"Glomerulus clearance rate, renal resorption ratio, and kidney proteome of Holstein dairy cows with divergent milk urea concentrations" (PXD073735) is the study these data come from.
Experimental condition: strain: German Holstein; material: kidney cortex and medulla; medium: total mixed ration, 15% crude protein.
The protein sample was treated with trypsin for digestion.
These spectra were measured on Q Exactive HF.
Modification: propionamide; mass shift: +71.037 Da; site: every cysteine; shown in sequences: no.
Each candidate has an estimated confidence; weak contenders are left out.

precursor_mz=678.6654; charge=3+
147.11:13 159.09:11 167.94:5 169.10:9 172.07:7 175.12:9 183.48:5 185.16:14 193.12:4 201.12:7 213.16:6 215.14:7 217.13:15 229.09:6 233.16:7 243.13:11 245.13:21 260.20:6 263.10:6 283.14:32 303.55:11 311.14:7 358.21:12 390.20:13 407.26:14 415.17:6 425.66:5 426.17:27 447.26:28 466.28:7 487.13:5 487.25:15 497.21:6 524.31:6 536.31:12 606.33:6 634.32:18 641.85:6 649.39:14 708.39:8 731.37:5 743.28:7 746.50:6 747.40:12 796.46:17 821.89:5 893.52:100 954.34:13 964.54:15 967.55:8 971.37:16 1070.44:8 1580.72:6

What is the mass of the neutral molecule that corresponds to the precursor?
2032.974 Da, calculated as (m/z − 1.00728) × 3.

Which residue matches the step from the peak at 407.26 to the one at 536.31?
The gap comes to 129.05. The residue that fits is glutamate (E), residue mass 129.04.

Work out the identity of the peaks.
147.11 y1 +K; 260.20 y2 +L; 407.26 y3 +F; 536.31 y4 +E; 649.39 y5 +I; 796.46 y6 +F; 893.52 y7 +P; 447.26 y7^2; 964.54 y8 +A; 743.28 b5; 971.37 b8 +GGN; 1070.44 b9 +V; 954.34 b8-17; 169.10 int AP; 172.07 int GN; 215.14 int IE-28; 217.13 int PF-28; 229.09 int GGN; 243.13 int IE; 245.13 int PF; 263.10 int FD; 358.21 int PFI; 390.20 int FIE; 415.17 int WGGN; 487.25 int PFIE; 634.32 int PFIEF; 747.40 int PFIEFL; 159.09 immonium W

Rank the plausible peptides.
1. FFDM(ox)WGGNVAPFIEFLK (99%)